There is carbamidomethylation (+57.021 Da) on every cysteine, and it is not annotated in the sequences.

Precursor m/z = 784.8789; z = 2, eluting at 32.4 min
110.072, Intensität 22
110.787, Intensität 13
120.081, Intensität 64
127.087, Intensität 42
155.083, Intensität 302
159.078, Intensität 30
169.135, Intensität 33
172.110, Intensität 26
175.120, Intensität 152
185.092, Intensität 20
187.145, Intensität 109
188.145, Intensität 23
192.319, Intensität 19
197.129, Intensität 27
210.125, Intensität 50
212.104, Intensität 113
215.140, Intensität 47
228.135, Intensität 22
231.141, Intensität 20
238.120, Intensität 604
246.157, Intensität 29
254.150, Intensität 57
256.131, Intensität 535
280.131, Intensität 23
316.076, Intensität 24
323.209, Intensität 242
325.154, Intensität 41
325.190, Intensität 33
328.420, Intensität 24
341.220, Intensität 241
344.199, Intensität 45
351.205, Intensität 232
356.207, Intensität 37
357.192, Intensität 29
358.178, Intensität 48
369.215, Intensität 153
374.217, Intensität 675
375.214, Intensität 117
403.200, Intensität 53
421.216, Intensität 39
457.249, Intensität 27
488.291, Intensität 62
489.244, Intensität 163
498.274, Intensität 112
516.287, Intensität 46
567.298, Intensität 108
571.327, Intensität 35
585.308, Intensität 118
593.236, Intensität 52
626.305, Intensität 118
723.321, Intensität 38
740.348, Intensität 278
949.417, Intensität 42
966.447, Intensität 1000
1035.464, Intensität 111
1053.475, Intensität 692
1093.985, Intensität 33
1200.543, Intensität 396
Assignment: PGTLFSPENHDQAR (confidence 0.99)
Modifications: none
Molecular formula: C67H101N21O23
Error: +3.4 ppm
Explained intensity: 84%
Source protein: ER degradation-enhancing alpha-mannosidase-like protein 2 (EDEM2, Q9BV94)
Protein positions: 531-544
Organism: Homo sapiens
Order not fixed by the main ion series: P1-G2, P7-E8
Ions assigned:
* 175.120 = y(1)
* 246.157 = y(2)
* 374.217 = y(3)
* 489.244 = y(4)
* 626.305 = y(5)
* 740.348 = y(6)
* 966.447 = y(8)
* 1053.475 = y(9)
* 1200.543 = y(10)
* 155.083 = b(2)
* 256.131 = b(3)
* 369.215 = b(4)
* 516.287 = b(5)
* 356.207 = y(3)-H2O
* 357.192 = y(3)-NH3
* 723.321 = y(6)-NH3
* 949.417 = y(8)-NH3
* 1035.464 = y(9)-H2O
* 238.120 = b(3)-H2O
* 351.205 = b(4)-H2O
* 498.274 = b(5)-H2O
* 585.308 = b(6)-H2O
* 127.087 = a(2)
* 228.135 = a(3)
* 341.220 = a(4)
* 488.291 = a(5)
* 159.078 = int. GT
* 185.092 = int. SP
* 187.145 = int. TL-CO
* 197.129 = int. TL-H2O
* 215.140 = int. TL
* 593.236 = int. PENHD
* 110.072 = immonium H
* 120.081 = immonium F

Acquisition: The sample was prepared from Homo sapiens. The digesting enzyme was trypsin. Fragmentation | HCD.